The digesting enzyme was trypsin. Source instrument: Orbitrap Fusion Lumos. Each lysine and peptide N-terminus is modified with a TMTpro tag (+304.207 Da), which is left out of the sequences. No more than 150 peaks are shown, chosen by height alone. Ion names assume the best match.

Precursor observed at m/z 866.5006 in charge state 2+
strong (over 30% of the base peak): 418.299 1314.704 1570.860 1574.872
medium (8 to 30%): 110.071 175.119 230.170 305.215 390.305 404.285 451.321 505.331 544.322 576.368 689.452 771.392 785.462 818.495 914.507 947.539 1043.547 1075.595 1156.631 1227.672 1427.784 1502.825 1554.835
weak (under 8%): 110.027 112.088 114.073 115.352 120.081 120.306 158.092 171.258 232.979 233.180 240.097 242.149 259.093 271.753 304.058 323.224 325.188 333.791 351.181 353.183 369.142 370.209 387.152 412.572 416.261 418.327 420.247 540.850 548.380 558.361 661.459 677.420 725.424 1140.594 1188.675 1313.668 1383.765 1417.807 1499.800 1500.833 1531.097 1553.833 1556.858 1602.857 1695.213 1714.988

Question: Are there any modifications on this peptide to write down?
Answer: The answer is no.

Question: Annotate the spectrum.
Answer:
112.09 imm R-NH3
158.09 y(1)-NH3
175.12 y(1)
242.15 int QL
259.09 int EE
305.22 cleaved tag
369.14 int EEQ-H2O
370.21 int QLQ
387.15 int EEQ
390.31 a(1)
416.26 y(3)
418.30 b(1)
505.33 b(2)
544.32 y(4)
558.36 b(3)-H2O
576.37 b(3)
661.46 a(4)
689.45 b(4)
785.46 y(6)
818.50 b(5)
914.51 y(7)
947.54 b(6)
1043.55 y(8)
1075.60 b(7)
1156.63 y(9)
1188.68 b(8)
1227.67 y(10)
1314.70 y(11)

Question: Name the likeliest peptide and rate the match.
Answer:
1) ISALEEQLQQIR [0.99]